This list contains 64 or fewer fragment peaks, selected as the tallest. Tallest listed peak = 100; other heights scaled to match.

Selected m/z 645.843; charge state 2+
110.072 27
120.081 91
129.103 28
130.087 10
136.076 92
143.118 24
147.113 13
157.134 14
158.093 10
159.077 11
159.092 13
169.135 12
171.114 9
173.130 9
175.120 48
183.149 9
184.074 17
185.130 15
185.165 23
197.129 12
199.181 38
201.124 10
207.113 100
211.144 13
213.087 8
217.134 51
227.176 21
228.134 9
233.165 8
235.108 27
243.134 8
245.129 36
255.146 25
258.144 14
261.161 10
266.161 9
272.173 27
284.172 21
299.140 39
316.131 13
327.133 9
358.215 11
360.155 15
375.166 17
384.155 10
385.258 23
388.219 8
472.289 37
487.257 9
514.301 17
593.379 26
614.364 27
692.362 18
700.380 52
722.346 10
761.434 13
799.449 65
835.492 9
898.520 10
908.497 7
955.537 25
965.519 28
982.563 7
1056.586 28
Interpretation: SFTGVVWELPR (confidence 0.99)
Modified residues: none
Molecular formula: C61H91N15O16
Monoisotopic mass: 1289.6768 Da
Protein match: DUF1711 domain-containing protein (NCU01410, Q1K6U4)
Organism: Neurospora crassa
Precursor neutral mass: 1289.671 Da
Assigned peaks: 120.08 -> F immonium, 158.09 -> y1-NH3, 159.09 -> W immonium, 175.12 -> y1, 207.11 -> a2, 235.11 -> b2, 255.15 -> y2-NH3, 258.14 -> TGV internal, 272.17 -> y2, 375.17 -> b4-H2O, 385.26 -> y3, 514.30 -> y4, 700.38 -> y5, 799.45 -> y6, 898.52 -> y7, 955.54 -> y8, 1056.59 -> y9

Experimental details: Material from Neurospora crassa was analysed. Sample details: strain: FGSC 2489; genotype: wild type; medium: Vogel's salts, pre-grown on 2% sucrose; treatment: D-xylose; dose: 2 mM; time: 2 minute. Digestion was done with trypsin. Acquisition instrument: Q Exactive.